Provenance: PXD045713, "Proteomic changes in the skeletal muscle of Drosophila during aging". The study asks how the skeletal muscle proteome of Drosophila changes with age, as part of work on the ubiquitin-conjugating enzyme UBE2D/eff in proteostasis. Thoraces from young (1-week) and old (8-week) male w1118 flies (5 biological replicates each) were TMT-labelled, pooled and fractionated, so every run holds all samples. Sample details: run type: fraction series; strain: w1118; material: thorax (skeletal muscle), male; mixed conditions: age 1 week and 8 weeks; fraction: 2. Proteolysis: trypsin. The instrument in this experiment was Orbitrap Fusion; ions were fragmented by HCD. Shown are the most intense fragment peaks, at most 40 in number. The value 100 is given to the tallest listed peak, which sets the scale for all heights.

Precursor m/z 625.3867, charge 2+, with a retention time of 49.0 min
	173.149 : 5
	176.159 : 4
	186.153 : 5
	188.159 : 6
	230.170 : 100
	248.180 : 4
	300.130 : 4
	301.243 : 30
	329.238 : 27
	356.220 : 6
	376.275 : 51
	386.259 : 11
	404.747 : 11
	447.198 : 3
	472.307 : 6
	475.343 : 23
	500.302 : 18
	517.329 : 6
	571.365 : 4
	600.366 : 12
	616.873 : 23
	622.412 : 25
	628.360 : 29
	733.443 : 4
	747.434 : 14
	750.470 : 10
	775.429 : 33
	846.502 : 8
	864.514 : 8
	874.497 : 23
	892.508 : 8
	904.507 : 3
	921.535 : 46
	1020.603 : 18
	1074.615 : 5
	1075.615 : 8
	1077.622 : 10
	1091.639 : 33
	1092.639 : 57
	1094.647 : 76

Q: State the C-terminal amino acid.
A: Lysine, symbol K.

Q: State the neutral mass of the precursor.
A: In daltons, 1248.759, from (m/z − 1.00728) × 2.

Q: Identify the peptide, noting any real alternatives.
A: (+229.16)-VGNQFVK(+229.16) [confident]

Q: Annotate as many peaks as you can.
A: 230.170 (intact tag); 300.130 (int. GNQ); 301.243 (a1); 329.238 (b1); 376.275 (y1); 386.259 (b2); 447.198 (int. GNQF); 472.307 (a3); 475.343 (y2); 500.302 (b3); 600.366 (a4); 616.873 (precursor-NH3 2+); 622.412 (y3); 628.360 (b4); 733.443 (y4-NH3); 747.434 (a5); 750.470 (y4); 775.429 (b5); 846.502 (a6); 864.514 (y5); 874.497 (b6); 904.507 (y6-NH3); 921.535 (y6)

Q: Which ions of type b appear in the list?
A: b1, b2, b3, b4, b5 and b6.